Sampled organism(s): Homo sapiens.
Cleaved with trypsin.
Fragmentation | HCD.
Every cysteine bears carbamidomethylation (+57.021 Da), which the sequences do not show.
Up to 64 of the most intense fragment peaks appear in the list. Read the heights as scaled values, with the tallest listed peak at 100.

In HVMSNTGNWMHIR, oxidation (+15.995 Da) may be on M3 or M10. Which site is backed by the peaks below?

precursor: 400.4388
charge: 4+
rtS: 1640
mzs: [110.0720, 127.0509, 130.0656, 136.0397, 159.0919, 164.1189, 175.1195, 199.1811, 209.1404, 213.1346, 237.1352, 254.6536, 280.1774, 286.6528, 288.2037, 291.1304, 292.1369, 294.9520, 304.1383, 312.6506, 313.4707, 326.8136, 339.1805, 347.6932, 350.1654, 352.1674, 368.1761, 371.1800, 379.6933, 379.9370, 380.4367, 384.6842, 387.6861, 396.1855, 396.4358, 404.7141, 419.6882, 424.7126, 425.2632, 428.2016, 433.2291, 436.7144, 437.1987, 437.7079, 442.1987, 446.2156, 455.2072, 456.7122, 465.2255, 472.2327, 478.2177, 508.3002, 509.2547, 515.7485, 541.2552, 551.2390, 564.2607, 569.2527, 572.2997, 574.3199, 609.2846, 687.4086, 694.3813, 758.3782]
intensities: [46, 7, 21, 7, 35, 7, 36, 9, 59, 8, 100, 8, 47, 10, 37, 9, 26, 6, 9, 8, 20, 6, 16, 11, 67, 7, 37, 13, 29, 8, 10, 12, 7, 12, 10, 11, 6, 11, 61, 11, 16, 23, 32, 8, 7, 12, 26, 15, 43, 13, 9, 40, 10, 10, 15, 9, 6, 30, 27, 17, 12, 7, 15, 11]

It is M10, and not M3, that fits b_3+ at 368.1761, y_7++ at 465.2255 and b_5+ at 569.2527. M10 is the site: HVMSNTGNWM[Oxidation]HIR.

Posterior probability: 99%
Labelled peaks: b_2+ at 237.1352 | b_3-H2O+ at 350.1654 | y_3+ at 425.2632 | a_2+ at 209.1404 | imm H at 110.0720 | y_7++ at 465.2255 | y_4-CH4SO+ at 508.3002 | b_3+ at 368.1761 | y_2+ at 288.2037 | y_1+ at 175.1195 | imm W at 159.0919 | b_4-H2O+ at 437.1987 | b_5+ at 569.2527 | y_5++ at 379.6933 | y_4+ at 572.2997 | b_4+ at 455.2072 | y_6++ at 436.7144 | y_7-CH4SO++ at 433.2291 | y_7-NH3++ at 456.7122 | y_5-CH4SO+ at 694.3813 | a_5+ at 541.2552 | y_5-NH3++ at 371.1800 | p-NH3++++ at 396.1855 | y_6-CH4SO++ at 404.7141 | y_5+ at 758.3782 | y_6-NH3++ at 428.2016 | y_5-CH4SO++ at 347.6932 | p-NH3++++ iso1 at 396.4358 | y_8++ at 515.7485 | y_4++ at 286.6528 | b_5-H2O+ at 551.2390 | y_3++ at 213.1346 | y_4-CH4SO++ at 254.6536 | y_9-NH3++ at 564.2607